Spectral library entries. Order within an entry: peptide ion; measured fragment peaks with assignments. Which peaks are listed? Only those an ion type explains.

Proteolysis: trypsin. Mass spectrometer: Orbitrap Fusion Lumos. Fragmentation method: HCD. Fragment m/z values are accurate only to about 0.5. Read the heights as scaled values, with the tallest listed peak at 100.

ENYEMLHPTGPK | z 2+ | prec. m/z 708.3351
216.1(14%) a2
244.1(63%) b2 or y2
301.2(48%) y3
375.2(14%) y7 2+
389.2(15%) b3-H2O
402.3(19%) y4
407.2(16%) b3
499.3(100%) y5
500.2(19%) y5 13C
518.3(23%) b4-H2O
618.3(20%) y6-H2O
636.3(44%) y6
637.4(14%) y6 13C
643.9(18%) y11 2+
649.3(22%) b5-H2O
749.5(41%) y7
750.4(14%) y7 13C
880.5(68%) y8
881.4(28%) y8 13C
917.5(9%) b7
991.6(11%) y9-H2O
1009.5(51%) y9
1010.7(21%) y9 13C
1172.6(30%) y10
Estimated probability: 0.99

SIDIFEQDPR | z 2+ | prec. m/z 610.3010
173.2(61%) a2
175.1(5%) y1
201.2(31%) b2
255.1(2%) y2-NH3
272.2(100%) y2
298.2(2%) b3-H2O
316.2(52%) b3
387.3(2%) y3
401.3(8%) a4
429.2(7%) b4
430.2(2%) b4 13C
515.3(10%) y4
516.4(2%) y4 13C
644.3(24%) y5
645.3(8%) y5 13C
774.5(2%) y6-NH3
791.4(60%) y6
792.4(24%) y6 13C
904.5(20%) y7
905.5(9%) y7 13C
1019.5(73%) y8
1020.6(35%) y8 13C
Estimated probability: 0.99